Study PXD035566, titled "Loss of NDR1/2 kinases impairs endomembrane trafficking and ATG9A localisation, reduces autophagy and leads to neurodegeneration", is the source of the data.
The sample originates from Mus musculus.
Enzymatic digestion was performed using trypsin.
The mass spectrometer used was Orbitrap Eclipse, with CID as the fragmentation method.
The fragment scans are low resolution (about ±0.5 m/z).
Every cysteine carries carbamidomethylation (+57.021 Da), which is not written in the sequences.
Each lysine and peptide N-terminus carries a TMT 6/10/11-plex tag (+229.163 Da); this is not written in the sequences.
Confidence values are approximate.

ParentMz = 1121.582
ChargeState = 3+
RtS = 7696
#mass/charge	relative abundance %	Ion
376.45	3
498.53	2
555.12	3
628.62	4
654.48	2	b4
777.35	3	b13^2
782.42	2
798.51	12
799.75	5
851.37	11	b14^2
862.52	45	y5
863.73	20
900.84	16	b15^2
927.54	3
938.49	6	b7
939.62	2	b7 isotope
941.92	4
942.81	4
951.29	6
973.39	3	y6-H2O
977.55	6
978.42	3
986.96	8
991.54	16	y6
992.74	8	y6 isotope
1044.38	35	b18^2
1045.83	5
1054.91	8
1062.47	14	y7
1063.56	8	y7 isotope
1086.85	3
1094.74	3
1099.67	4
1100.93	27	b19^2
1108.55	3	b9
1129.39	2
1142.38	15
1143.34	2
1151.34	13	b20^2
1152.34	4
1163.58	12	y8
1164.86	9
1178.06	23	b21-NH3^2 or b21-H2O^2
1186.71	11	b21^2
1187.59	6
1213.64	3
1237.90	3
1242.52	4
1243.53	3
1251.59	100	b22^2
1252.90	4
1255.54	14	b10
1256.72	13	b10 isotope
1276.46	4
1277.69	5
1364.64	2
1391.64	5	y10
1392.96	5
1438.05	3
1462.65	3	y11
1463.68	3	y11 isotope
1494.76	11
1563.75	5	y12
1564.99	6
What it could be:
#1 GETHQGVGLFPSNFVTADLTAEPEM[Oxidation]IK - 0.99
Cleavages seen: 14 of 26 | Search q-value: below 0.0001 | Organism: Mus musculus